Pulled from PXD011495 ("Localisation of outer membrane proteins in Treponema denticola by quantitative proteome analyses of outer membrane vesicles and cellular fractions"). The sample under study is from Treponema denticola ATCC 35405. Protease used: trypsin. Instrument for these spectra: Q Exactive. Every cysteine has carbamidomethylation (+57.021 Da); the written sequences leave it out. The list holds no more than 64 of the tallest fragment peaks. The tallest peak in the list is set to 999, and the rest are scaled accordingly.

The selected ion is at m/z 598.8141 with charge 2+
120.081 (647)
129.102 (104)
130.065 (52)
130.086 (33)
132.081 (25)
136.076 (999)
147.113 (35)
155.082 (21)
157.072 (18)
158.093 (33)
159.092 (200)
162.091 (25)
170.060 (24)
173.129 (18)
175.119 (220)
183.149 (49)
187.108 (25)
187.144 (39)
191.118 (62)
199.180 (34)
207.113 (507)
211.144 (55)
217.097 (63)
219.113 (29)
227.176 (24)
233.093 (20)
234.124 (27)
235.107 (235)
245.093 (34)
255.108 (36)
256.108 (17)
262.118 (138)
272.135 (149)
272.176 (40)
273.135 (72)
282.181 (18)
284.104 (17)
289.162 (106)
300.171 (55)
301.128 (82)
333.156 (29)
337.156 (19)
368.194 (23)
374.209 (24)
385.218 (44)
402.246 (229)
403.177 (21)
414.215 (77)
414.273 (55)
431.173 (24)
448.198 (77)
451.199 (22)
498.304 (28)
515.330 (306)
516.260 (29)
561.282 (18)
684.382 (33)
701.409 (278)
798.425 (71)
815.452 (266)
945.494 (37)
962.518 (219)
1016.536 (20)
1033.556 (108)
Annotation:
- Imm-Y, 136.076
- Imm-F, 120.081
- a2, 207.113
- y4, 515.330
- y5, 701.409
- y6, 815.452
- b2, 235.107
- y3, 402.246
- y1, 175.119
- y7, 962.518
- Imm-W, 159.092
- y2-NH3, 272.135
- int FN, 262.118
- y8, 1033.556
- y2, 289.162
- int NW, 301.128
- int FNW, 448.198
- int NWL, 414.215
- int NW-CO, 273.135
- y6-NH3, 798.425
- b2-H2O, 217.097
- int AF-CO, 191.118
- int WL, 300.171
- y3-NH3, 385.218
- int WL-CO, 272.176
- y7-NH3, 945.494
- int LI-CO, 199.180
- y1-NH3, 158.093
- y5-NH3, 684.382
- int AFN, 333.156
- int AF, 219.113
- y4-NH3, 498.304
- int FN-CO, 234.124
- int LI, 227.176
- y8-NH3, 1016.536
- int FNWL, 561.282
Candidate: YAFNWLINR 99%
Calculated monoisotopic mass: 1195.6138 Da
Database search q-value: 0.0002
Species: Treponema denticola
Measured neutral mass: 1195.614 Da
Residues the ladder does not order: none